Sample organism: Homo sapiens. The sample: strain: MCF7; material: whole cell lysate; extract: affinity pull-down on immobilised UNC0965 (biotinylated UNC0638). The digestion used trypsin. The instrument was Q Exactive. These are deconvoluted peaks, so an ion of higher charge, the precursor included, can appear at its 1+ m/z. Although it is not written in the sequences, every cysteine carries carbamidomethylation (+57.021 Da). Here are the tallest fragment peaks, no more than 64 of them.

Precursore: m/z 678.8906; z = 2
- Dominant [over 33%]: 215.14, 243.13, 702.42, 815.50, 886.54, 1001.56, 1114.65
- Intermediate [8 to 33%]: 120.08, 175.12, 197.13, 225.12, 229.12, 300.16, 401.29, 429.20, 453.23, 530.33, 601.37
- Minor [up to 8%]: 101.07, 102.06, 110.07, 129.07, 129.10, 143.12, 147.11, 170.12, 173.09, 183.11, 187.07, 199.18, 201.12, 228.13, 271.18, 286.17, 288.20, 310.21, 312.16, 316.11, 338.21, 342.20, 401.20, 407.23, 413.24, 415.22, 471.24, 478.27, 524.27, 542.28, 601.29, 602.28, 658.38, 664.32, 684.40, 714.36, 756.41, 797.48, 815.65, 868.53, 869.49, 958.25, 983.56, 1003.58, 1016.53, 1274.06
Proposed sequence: ELIDALTAEILR
Certainty: confident, 99%
Lower-ranked matches: none
Monoisotopic mass: 1355.7660 Da
Error: +0.5 ppm
Share of listed intensity explained: 87%
Cleavages seen: 10 of 11
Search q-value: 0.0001
Protein match: Spindle and centriole-associated protein 1 (SPICE1, Q8N0Z3)
Precursor neutral mass: 1355.767 Da
Order not fixed by the main ion series: E1-L2
Peaks accounted for: 102.06 is a1; 173.09 is int. TA; 175.12 is y1; 187.07 is int. DA; 201.12 is int. ID-CO; 215.14 is a2; 225.12 is b2-H2O; 229.12 is int. ID; 243.13 is b2; 271.18 is y2-NH3; 286.17 is int. ALT; 288.20 is y2; 300.16 is int. IDA; 338.21 is b3-H2O; 342.20 is int. LID; 401.20 is int. DALT; 401.29 is y3; 413.24 is int. LIDA; 415.22 is int. LTAE; 453.23 is b4-H2O; 471.24 is b4; 524.27 is b5-H2O; 530.33 is y4; 542.28 is b5; 601.37 is y5; 684.40 is y6-H2O; 702.42 is y6; 797.48 is y7-H2O; 815.50 is y7; 868.53 is y8-H2O; 886.54 is y8; 983.56 is y9-H2O; 1001.56 is y9; 1114.65 is y10